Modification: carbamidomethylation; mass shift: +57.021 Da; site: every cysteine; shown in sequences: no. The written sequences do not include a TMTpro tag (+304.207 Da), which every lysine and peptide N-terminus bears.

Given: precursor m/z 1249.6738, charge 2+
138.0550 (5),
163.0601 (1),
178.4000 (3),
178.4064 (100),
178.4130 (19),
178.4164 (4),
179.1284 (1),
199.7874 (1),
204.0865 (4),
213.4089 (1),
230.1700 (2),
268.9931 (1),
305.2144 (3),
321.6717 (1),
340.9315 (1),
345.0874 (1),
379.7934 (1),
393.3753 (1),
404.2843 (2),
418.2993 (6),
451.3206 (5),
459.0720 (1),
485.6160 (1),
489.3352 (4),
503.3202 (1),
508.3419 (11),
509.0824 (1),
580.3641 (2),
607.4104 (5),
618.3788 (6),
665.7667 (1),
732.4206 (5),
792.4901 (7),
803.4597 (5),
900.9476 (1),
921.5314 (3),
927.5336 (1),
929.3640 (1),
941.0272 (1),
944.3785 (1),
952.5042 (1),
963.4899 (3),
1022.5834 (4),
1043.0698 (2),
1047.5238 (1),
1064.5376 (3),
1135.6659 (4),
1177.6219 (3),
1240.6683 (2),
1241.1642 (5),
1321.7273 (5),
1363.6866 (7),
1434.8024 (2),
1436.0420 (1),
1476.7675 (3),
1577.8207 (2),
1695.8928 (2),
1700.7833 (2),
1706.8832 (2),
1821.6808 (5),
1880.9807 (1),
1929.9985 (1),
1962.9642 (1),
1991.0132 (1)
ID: LAENACTLADLTEGQVGK, probability 99%
Intensity explained: 37%
Backbone bonds with an ion: 15 of 17
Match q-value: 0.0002
Species: Homo sapiens
Annotation:
ion	m/z
y1	451.3206
y2	508.3419
y3	607.4104
y5	792.4901
y6	921.5314
y7	1022.5834
y8	1135.6659
y10	1321.7273
y11	1434.8024
y13	1695.8928
y15	1880.9807
b1	418.2993
b2	489.3352
b3	618.3788
b4	732.4206
b5	803.4597
b6	963.4899
b7	1064.5376
b8	1177.6219
b10	1363.6866
b11	1476.7675
b12	1577.8207
b16	1991.0132
p-H2O^2	1240.6683
p-NH3^2	1241.1642
intact tag	305.2144

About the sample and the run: The sample derives from Homo sapiens. Sample details: strain: HCT116; material: cell lysate; extract: soluble fraction after 48-58 °C heat gradient; multiplexed treatments: water control, O-acetyl-ADP-ribose, ADP-ribose, nicotinamide, NAD, AMP (1 mM each). Enzyme: trypsin. The peptide ions were fragmented by HCD; the mass spectrometer was Orbitrap Fusion Lumos.